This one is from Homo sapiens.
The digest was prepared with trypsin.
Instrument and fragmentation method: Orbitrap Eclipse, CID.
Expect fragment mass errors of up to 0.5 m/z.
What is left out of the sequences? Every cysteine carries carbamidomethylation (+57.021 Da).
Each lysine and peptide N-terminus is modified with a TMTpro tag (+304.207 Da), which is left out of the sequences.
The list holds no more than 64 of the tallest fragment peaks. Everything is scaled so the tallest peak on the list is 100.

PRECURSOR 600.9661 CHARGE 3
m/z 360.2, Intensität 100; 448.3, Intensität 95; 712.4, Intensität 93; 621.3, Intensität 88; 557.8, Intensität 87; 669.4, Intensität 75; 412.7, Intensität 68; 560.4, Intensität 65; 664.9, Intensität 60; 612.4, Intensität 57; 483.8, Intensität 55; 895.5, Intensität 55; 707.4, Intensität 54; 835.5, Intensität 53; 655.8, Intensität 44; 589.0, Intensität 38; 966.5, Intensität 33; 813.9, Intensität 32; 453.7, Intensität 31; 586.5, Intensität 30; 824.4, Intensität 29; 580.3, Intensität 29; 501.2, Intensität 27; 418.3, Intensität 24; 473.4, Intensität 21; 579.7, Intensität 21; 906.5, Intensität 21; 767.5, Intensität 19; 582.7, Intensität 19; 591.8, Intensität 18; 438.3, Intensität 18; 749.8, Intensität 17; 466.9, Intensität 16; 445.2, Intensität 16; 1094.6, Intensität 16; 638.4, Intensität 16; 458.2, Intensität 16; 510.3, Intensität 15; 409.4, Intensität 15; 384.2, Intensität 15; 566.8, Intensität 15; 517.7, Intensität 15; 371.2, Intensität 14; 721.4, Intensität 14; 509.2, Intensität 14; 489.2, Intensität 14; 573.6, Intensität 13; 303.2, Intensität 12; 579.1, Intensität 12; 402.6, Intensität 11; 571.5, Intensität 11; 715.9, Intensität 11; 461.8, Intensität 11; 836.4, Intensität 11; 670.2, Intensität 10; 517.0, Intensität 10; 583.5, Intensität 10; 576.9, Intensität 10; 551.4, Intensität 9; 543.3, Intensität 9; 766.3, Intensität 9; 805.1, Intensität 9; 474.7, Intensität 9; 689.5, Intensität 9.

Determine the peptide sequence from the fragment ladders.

With a charge of 3+, the precursor at m/z 600.9661 amounts to 1799.876 Da as a neutral molecule.

The y ions, taken from the C-terminus, build up from water plus a proton (19.018):
y2 303.2: +284.2 = tentatively F + H, or H + M(+15.99), or Q + R, order unknown
y3 360.2: +57.0 = G
y4 473.4: +113.2 = L/I
y5 560.4: +87.0 = S
y6 707.4: +147.0 = maybe F, or M(+15.99)
y7 835.5: +128.1 = Q
y8 906.5: +71.0 = A
The last y ion falls 894.4 short of MH+, which corresponds to a stretch of undetermined residues

b series, reading in from the N-terminus, initial value a proton (1.007):
b(n) 638.4: +637.4 = tentatively F + W, or M(+15.99) + W, after taking off the terminal +304.21, order unknown
b(n) 767.5: +129.1 = E
b(n) 824.4: +56.9 = G
b(n) 895.5: +71.1 = A
b(n) 966.5: +71.0 = A
b(n) 1094.6: +128.1 = Q

Sequence with mass gaps: <637.4>EGAAQ<147.0>SLG<284.2>. L is written for L/I.

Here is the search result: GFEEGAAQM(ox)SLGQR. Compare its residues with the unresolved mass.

(tmtpro)-GFE accounts for the 637.4 gap (calc. 637.340).
M(ox) accounts for the 147.0 gap (calc. 147.035).
QR accounts for the 284.2 gap (calc. 284.160).
Calculated mass 1799.880 Da; observed 1799.876 Da.

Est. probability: 0.99
Assignments:
360.2,y(3)
712.4,b(11)-18^2
621.3,b(9)^2
560.4,y(5)
664.9,b(10)^2
612.4,b(9)-18^2
483.8,b(7)^2
895.5,b(6)
707.4,y(6)
835.5,y(7)
966.5,b(7)
813.9,b(13)^2
453.7,y(8)^2
824.4,b(5)
418.3,y(7)^2
473.4,y(4)
906.5,y(8)
767.5,b(4)
749.8,b(12)^2
1094.6,b(8)
638.4,b(3)
517.7,y(10)^2
721.4,b(11)^2
489.2,y(9)^2
303.2,y(2)
836.4,y(7) iso1
543.3,y(5)-17
805.1,b(13)-18^2